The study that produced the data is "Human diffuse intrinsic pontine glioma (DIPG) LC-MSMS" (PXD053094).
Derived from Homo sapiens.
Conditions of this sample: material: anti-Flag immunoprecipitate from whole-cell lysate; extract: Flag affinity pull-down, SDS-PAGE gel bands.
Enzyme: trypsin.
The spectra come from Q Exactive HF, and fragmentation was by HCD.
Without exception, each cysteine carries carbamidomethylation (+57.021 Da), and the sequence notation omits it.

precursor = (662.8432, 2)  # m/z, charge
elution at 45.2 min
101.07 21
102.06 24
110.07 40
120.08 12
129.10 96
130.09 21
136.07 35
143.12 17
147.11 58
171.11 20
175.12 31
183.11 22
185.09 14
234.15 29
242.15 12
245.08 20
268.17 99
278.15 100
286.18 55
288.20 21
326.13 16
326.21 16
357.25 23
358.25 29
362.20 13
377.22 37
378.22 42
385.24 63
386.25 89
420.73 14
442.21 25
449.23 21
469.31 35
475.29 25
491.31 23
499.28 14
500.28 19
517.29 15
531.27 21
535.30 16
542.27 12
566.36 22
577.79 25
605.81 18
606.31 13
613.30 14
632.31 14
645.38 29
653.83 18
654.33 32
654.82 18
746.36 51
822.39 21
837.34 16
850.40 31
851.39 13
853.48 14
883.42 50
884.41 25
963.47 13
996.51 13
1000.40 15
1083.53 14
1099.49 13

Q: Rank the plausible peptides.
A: VAASLHNTPMGAR
Probability: 0.99

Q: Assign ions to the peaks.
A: y7+ 746.36 | y8+ 883.42 | imm H 110.07 | p-NH3++ 654.33 | y1+ 175.12 | y8++ 442.21 | y11++ 577.79 | y5+ 531.27 | b2+ 171.11 | p-H2O++ 653.83 | a2+ 143.12 | y10+ 1083.53 | y12++ 613.30 | y6+ 632.31 | y9+ 996.51 | b3+ 242.15 | y10++ 542.27

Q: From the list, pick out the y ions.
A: y1, y5, y6, y7, y8, y9, y10, y11 and y12.

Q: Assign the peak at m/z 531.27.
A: m/z 531.27 corresponds to y5+, i.e. the last 5 residues (PMGAR), charge 1+.

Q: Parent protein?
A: Activator of basal transcription 1 (ABT1, Q9ULW3), residues 121 to 133.